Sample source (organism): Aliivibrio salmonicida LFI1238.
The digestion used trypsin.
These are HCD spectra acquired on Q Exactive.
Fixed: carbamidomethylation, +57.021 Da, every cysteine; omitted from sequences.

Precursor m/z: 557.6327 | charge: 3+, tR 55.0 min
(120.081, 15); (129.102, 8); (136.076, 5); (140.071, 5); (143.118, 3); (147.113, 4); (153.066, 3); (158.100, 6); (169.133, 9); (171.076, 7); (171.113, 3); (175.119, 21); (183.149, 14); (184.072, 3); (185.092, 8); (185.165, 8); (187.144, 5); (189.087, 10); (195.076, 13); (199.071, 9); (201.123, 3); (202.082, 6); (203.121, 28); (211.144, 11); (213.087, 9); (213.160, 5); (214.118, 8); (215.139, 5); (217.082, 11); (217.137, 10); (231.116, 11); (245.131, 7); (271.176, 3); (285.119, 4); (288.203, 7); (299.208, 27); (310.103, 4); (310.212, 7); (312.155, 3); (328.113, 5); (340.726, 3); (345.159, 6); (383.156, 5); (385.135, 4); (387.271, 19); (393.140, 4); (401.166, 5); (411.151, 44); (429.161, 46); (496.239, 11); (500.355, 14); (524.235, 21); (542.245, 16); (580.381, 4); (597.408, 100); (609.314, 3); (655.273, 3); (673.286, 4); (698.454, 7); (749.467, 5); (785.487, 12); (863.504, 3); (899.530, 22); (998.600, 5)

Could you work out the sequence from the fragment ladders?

At charge 3+, a precursor m/z of 557.6327 gives a neutral mass of 1669.876 Da.

y series, read from the C-terminus, starting from water plus a proton (19.018):
y1 175.119: +156.101 = R
y2 288.203: +113.084 = L/I
y3 387.271: +99.068 = V
y4 500.355: +113.084 = L/I
y5 597.408: +97.053 = P
y6 698.454: +101.046 = T
y7 785.487: +87.033 = S
y8 899.530: +114.043 = N
y9 998.600: +99.070 = V
Step from the final y ion to the whole peptide (MH+): 672.28 = an unassigned stretch

b ladder, read from the N-terminal end, beginning with a proton (1.007):
b2 213.087: +212.080 = perhaps D + P (order unknown)
b3 328.113: +115.026 = D
b4 429.161: +101.048 = T
b5 542.245: +113.084 = L/I
b6 673.286: +131.041 = M

Result: [212.080 Da]DTLMVNSTPLVLR, incomplete where a mass is shown. L stands for leucine or isoleucine, which have the same mass.

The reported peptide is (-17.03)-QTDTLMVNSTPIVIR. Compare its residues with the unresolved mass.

212.080 = (-17.03)-QT (calculated 212.080)
Its calculated mass is 1669.871 Da, and the precursor gives 1669.876.

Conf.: confident
Assignments: y1 at 175.119, y2 at 288.203, y3 at 387.271, y4 at 500.355, y5 at 597.408, y5(2+) at 299.208, y6 at 698.454, y7 at 785.487, y8 at 899.530, y9 at 998.600, b2 at 213.087, b3 at 328.113, b4 at 429.161, b5 at 542.245, b6 at 673.286, y2-NH3 at 271.176, y5-NH3 at 580.381, y6-H2O(2+) at 340.726, b2-H2O at 195.076, b3-H2O at 310.103, b4-H2O at 411.151, b5-H2O at 524.235, b6-H2O at 655.273, a2 at 185.092, a4 at 401.166, internal ST-H2O at 171.076, internal PI-CO at 183.149, internal NS-H2O at 184.072, internal IV-CO at 185.165, internal TL-CO at 187.144, internal ST at 189.087, internal TD-H2O at 199.071, internal NS at 202.082, internal MV-CO at 203.121, internal PI at 211.144, internal IV at 213.160, internal VN at 214.118, internal TL at 215.139, internal TD at 217.082, internal LM-CO at 217.137, internal MV at 231.116, internal LM at 245.131, internal PIV at 310.212, internal MVN at 345.159